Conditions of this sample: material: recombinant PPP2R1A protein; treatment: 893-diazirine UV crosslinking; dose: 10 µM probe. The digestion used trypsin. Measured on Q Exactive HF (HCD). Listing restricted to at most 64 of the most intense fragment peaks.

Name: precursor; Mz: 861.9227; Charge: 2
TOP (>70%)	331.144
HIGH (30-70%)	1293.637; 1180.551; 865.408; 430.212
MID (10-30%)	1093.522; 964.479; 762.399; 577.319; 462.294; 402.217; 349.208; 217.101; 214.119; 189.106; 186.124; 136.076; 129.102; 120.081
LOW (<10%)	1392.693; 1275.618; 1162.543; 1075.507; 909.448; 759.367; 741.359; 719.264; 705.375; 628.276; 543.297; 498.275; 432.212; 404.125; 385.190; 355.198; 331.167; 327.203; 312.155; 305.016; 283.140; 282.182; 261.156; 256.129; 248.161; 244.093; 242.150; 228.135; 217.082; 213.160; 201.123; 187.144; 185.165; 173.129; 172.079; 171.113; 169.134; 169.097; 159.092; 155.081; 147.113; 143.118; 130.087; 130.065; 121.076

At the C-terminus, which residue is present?
Lysine (K).

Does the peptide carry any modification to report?
No reportable modification.

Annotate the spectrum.
y1 +K 147.113
y2 +T 248.161
y3 +T 349.208
y4 +I 462.294
y5 +D 577.319
y6 +Q 705.375
y7 +G 762.399
y8 +C 865.408
y9 +V 964.479
y10 +E 1093.522
y11 +S 1180.551
y12 +L 1293.637
y13 +V 1392.693
b2 +CI 217.101
b3 +N 331.144
b4 +V 430.212
b5 +L 543.297
b7 +SE 759.367
y1-18 129.102
y1-17 130.087
y10-18 1075.507
y11-18 1162.543
y12-18 1275.618
b7-18 741.359
a2 189.106
a4 402.217
internal LS-28 173.129
internal VL-28 185.165
internal NV-28 186.124
internal LS 201.123
internal VL 213.160
internal NV 214.119
internal SE 217.082
internal IN 228.135
internal QD 244.093
internal INV 327.203
internal CGQD 404.125

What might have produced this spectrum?
1) CINVLSEVCGQDITTK (confidence 0.99)

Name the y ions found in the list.
y1, y2, y3, y4, y5, y6, y7, y8, y9, y10, y11, y12 and y13.

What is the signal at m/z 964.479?
The ion y9 gives the peak at m/z 964.479; it corresponds to the last 9 residues (VCGQDITTK), charge 1+.